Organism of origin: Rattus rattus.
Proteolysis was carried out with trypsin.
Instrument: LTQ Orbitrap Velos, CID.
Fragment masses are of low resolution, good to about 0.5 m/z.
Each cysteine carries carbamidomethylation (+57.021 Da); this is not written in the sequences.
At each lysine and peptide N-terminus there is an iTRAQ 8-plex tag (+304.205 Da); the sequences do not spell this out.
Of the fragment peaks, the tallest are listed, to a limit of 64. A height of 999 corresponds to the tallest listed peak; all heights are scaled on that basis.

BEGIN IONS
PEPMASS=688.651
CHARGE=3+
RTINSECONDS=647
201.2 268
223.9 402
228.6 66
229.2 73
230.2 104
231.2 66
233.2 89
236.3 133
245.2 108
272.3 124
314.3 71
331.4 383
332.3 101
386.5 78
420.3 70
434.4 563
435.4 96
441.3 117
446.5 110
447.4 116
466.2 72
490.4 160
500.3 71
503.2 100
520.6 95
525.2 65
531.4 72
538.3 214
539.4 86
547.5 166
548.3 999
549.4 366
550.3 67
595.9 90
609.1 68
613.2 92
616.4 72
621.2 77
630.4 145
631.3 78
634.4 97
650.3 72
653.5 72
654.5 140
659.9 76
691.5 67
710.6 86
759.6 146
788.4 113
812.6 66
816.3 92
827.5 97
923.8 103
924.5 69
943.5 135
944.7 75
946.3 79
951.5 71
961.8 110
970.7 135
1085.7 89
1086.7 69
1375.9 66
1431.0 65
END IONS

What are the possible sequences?
ENPPVEDSSDEDDRR (prob. 0.99)

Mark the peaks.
{"y3^2": 223.9, "y2-NH3": 314.3, "y2": 331.4, "b1": 434.4, "b1 13C": 435.4, "y3": 446.5, "y8^2": 490.4, "b2-NH3": 531.4, "b9^2": 630.4, "y12^2": 710.6, "y6-NH3": 788.4, "y14^2": 816.3, "b6": 970.7, "b7": 1085.7, "b7 13C": 1086.7}

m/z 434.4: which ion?
Ion: b1. m/z: 434.4. Corresponds to the first residue (E), charge 1+.

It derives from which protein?
dolichyl-diphosphooligosaccharide--protein glycotransferase (Stt3b, A0ABK0L9F4, Rattus norvegicus), residues 489 to 503.